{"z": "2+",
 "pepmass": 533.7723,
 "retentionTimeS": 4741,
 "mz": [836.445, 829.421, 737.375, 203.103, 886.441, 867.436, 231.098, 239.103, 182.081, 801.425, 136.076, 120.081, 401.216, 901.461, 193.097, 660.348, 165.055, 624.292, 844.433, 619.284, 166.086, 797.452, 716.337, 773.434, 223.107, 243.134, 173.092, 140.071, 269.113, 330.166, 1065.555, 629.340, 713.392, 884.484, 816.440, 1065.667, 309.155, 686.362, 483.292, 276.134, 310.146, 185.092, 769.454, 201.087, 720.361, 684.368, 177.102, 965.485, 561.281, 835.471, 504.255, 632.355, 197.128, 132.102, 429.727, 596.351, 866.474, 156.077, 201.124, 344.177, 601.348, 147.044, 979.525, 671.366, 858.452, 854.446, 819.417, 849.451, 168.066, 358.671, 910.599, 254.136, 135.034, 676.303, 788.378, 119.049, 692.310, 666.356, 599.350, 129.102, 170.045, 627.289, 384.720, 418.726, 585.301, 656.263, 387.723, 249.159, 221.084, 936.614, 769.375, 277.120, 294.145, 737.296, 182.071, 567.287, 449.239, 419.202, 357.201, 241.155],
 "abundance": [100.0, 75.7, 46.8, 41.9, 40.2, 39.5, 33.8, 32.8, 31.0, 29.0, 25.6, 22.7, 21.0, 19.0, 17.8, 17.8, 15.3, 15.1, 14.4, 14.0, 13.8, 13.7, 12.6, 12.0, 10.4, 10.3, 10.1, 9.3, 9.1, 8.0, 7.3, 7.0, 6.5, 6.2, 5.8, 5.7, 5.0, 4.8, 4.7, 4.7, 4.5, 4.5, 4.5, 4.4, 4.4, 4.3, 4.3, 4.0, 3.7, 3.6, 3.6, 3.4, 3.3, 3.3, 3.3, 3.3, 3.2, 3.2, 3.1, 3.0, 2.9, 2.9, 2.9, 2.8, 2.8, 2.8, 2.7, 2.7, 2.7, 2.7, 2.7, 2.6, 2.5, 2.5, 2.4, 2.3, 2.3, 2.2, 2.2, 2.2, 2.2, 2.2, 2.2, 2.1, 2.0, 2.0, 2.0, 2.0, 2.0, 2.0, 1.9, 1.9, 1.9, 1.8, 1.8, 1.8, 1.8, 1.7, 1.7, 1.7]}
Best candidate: TEVLRNMGF, probability 0.99
Elemental formula: C46H75N13O14S
Monoisotopic mass: 1065.5277 Da
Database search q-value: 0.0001
Residues the ladder does not order: none
Matched peaks: {"120.081": "imm(F)", "166.086": "y1", "203.103": "a2", "223.107": "y2", "231.098": "b2", "330.166": "b3", "357.201": "b6^2", "418.726": "y7^2", "599.350": "b5", "624.292": "y5", "713.392": "b6", "737.375": "y6", "816.440": "a7", "819.417": "y7-NH3", "836.445": "y7", "844.433": "b7", "901.461": "b8", "965.485": "y8"}
Probable co-eluting peptide: AEFRDPLGY [z=2] - y1 182.081, b2 201.087, y2 239.103, y4 449.239, b4 504.255, b5 619.284, b6 716.337, b7 829.421, y7 867.436, b8 886.441

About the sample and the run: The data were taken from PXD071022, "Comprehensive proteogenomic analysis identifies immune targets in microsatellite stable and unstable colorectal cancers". Source species: Homo sapiens. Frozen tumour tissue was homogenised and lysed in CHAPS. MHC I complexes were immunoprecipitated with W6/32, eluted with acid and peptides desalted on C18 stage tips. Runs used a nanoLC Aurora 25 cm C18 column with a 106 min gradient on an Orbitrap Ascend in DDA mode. Sample details: material: primary tumor tissue (sigmoid colon); clinical group: colon adenocarcinoma; extract: HLA class I peptides (W6/32 immunoprecipitation). The spectra come from peptides that were not subjected to protease digestion. Instrument = Orbitrap Ascend.